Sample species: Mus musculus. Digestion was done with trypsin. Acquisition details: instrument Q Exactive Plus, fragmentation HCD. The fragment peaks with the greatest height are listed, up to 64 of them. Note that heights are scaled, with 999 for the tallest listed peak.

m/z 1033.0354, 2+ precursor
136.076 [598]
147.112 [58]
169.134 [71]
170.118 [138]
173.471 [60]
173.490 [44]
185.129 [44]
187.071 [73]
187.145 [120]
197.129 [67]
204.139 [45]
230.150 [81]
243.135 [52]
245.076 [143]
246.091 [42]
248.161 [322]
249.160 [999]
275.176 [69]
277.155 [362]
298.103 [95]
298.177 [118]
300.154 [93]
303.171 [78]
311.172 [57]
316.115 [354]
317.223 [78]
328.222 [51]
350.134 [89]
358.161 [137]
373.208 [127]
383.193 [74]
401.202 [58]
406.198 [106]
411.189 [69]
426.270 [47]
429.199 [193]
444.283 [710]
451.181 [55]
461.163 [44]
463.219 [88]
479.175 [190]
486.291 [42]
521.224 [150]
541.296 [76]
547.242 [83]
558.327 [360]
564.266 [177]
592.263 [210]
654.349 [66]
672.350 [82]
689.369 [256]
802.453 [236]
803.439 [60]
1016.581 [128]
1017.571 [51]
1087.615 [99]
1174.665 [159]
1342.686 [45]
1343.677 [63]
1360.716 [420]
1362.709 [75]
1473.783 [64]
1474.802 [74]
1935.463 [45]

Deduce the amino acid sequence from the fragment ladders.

Charge 2+ and m/z 1033.0354 put the neutral mass of the precursor at 2064.056 Da.

y ions in order from the C-terminus, measured from water plus a proton (19.018):
y1 147.112: +128.094 = K
y2 248.161: +101.049 = T
y4 444.283: +196.122 = a gap, perhaps P + V
y5 558.327: +114.044 = N
y6 689.369: +131.042 = M
y7 802.453: +113.084 = L/I
y(n) 1016.581: +214.128 = a gap, perhaps L/I + T
y(n) 1087.615: +71.034 = A
y(n) 1174.665: +87.050 = S
y(n) 1360.716: +186.051 = a gap, perhaps A + D, or E + G
y(n) 1473.783: +113.067 = L/I
The whole peptide (MH+) lies 591.28 above the last y ion, matching a gap, not read here

b series, reading in from the N-terminus, initial value a proton (1.007):
b2 277.155: +276.148 = a gap, perhaps L/I + Y
b3 406.198: +129.043 = E
b4 521.224: +115.026 = D
b5 592.263: +71.039 = A

What the steps support is (276.148 Da)EDAL(186.051 Da)SA(214.128 Da)LMN(196.122 Da)TK; they leave the rest open. L is written for L/I.

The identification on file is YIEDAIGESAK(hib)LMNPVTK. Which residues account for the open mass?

276.148: YI, 276.147 by calculation
186.051: GE, 186.064 by calculation
214.128: K(hib), 214.132 by calculation
196.122: PV, 196.121 by calculation
Whole peptide: calculated 2064.045 Da, measured 2064.056.

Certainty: 0.90
Peak assignments: 136.076 (Y immonium) | 147.112 (y1) | 169.134 (int. PV-CO) | 185.129 (int. AI) | 187.071 (int. DA) | 197.129 (int. PV) | 230.150 (y2-H2O) | 243.135 (int. IE) | 245.076 (int. ED) | 246.091 (int. MN) | 248.161 (y2) | 249.160 (a2) | 277.155 (b2) | 298.103 (int. EDA-H2O) | 298.177 (int. PVT) | 300.154 (int. DAI) | 311.172 (int. NPV) | 316.115 (int. EDA) | 328.222 (int. K(hib)L) | 358.161 (int. IED) | 373.208 (int. SAK(hib)) | 406.198 (b3) | 426.270 (y4-H2O) | 429.199 (int. IEDA) | 444.283 (y4) | 486.291 (int. SAK(hib)L) | 521.224 (b4) | 541.296 (y5-NH3) | 558.327 (y5) | 564.266 (a5) | 592.263 (b5) | 672.350 (y6-NH3) | 689.369 (y6) | 802.453 (y7) | 1016.581 (y8) | 1087.615 (y9) | 1174.665 (y10) | 1342.686 (y12-H2O) | 1343.677 (y12-NH3) | 1360.716 (y12) | 1473.783 (y13)